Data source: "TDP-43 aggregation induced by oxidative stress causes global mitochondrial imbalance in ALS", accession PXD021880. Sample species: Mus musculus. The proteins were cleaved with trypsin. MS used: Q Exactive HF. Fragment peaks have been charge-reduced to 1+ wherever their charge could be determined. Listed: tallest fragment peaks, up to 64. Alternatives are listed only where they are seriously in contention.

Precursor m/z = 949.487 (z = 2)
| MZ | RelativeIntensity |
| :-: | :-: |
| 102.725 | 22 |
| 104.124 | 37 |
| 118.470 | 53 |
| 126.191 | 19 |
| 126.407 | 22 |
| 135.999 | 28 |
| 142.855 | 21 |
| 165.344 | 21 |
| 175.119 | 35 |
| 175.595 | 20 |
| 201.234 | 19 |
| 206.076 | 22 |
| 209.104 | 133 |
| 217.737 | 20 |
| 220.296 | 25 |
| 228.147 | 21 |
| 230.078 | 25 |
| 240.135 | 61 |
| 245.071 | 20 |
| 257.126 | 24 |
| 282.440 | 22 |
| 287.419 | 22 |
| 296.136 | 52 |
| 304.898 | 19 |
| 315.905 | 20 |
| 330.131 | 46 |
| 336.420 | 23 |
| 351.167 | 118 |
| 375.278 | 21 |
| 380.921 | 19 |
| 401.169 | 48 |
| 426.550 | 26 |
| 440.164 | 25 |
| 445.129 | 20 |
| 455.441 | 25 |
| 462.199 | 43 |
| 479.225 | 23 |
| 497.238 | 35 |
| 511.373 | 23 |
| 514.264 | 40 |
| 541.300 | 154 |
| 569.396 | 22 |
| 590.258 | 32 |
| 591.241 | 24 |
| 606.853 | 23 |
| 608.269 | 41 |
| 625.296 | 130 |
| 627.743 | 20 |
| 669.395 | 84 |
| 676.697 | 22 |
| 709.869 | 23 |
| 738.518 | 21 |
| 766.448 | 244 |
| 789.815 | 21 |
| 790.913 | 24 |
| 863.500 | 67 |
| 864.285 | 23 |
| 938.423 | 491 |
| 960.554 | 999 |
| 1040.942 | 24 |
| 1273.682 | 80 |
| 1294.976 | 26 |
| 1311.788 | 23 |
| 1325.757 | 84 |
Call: [Gln->pyro-Glu]-QKEQQPTDPPPPPTNLK [fairly high, 90%]
Calculated monoisotopic mass: 1896.9581 Da | Explained intensity: 61% | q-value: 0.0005 | Residues whose order the peaks leave open: Q1-K2, E3-Q4, P6-D8, P12-K17
Assignments:
y9: 960.554
b8: 938.423
y7: 766.448
b5: 625.296
b3-H2O: 351.167
y6: 669.395
y12: 1273.682
y8: 863.500
b2: 240.135
b5-NH3: 608.269
int(KEQQ): 514.264
b4: 497.238
int(QQ): 257.126
b4-H2O: 479.225